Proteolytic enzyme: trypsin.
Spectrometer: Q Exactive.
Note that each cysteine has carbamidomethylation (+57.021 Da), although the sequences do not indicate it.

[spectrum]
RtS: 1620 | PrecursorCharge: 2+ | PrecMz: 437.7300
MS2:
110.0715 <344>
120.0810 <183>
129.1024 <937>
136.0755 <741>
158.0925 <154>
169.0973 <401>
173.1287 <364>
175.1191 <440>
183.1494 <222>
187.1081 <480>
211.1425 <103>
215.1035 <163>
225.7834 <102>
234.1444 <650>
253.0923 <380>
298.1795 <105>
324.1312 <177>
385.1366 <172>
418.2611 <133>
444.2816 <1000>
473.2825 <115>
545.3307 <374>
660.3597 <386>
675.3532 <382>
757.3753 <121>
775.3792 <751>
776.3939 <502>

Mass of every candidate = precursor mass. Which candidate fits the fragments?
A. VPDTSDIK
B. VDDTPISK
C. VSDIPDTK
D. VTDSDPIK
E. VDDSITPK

Result: B, VDDTPISK. Matches (b and y ions) = 1 for A, 6 for B, 2 for C, 1 for D and 4 for E.

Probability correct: 99%
Fragment annotation: y4 = 444.28, y1-H2O = 129.10, y7 = 775.38, y2 = 234.14, a2 = 187.11, y6 = 660.36, y5 = 545.33, b2 = 215.10, y7-H2O = 757.38